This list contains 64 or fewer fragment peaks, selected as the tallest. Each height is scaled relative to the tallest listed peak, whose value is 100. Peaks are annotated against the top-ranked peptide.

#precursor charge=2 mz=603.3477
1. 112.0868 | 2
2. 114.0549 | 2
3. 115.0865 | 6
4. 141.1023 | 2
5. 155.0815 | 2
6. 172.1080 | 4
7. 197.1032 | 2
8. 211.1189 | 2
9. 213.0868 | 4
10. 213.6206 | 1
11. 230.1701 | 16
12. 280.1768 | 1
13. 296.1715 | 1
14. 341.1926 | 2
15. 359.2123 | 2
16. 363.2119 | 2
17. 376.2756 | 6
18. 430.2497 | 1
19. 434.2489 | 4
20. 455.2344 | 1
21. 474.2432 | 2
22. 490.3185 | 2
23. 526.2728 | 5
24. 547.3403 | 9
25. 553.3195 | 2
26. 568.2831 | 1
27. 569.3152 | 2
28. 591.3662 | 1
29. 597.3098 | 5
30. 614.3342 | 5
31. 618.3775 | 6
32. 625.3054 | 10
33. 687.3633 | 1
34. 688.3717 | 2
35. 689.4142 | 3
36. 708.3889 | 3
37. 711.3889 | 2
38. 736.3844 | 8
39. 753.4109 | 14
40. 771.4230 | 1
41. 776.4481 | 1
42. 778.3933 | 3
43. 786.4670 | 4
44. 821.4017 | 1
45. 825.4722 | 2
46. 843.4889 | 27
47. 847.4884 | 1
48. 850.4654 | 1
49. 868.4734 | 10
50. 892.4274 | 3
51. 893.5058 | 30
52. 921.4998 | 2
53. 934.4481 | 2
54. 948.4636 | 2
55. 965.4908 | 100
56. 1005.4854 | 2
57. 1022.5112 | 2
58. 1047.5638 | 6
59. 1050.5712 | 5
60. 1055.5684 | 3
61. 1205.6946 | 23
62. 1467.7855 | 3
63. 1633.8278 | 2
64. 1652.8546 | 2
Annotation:
  230.1701 cleaved tag
  359.2123 b1
  376.2756 y1
  430.2497 b2
  591.3662 y4
  776.4481 y7
  847.4884 y8
  1205.6946 prec
Peptide matches:
#1 (+229.16)-EAGGAAGSK(+229.16): 90%
PTMs: a TMT 6/10/11-plex tag on the N-terminus and a TMT 6/10/11-plex tag on K9
Formula: C45[13C]8H90N12[15N]2O17
Theoretical neutral mass: 1204.6817 Da
Mass error: -0.7 ppm
Matched intensity: 14%
Bond coverage: 4 of 8
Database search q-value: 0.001
Protein: Dermokine (DMKN, Q6E0U4)
Taxon: Homo sapiens
Observed mass: 1204.681 Da

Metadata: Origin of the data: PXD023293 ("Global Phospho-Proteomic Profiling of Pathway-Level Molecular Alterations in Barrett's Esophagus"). This sample is of Homo sapiens origin. Proteolysis was carried out with trypsin. Instrument for these spectra: Q Exactive HF-X. Charge deconvolution was applied to those fragments whose charge was readable.